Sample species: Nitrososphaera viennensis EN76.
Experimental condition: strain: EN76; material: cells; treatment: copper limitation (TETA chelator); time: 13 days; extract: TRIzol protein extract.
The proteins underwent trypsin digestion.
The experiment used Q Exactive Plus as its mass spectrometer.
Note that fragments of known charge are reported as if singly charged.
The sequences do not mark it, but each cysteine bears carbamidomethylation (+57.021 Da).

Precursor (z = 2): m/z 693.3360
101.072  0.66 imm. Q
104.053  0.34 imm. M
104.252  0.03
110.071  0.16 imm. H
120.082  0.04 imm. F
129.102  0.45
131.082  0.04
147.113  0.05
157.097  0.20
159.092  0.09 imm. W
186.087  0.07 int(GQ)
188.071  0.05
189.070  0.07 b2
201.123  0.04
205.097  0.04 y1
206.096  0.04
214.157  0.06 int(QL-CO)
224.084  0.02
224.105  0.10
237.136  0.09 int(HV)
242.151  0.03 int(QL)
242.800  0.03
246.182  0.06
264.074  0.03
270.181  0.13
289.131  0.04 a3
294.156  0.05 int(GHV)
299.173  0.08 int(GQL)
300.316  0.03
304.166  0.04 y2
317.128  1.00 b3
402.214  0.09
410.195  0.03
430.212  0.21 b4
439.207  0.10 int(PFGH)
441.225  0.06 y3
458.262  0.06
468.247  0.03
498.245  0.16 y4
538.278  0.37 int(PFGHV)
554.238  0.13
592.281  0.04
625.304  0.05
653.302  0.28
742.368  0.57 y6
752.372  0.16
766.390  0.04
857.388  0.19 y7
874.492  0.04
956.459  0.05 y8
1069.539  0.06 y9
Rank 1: MGQLVDPFGHVW
Estimated confidence: very high
Modifications: none; Monoisotopic mass: 1384.6598 Da; Error: -1.7 ppm; Bonds covered: 9 of 11; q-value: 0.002; Protein match: Putative glyoxalase/bleomycin resistance protein/dioxygenase (NVIE_025150, A0A060HJQ9); Residues: 123-134; Organism: Nitrososphaera viennensis; Neutral mass: 1384.657 Da; Specificity: one end was not made by the enzyme; Order not shown by the fragments: M1-G2, P7-F8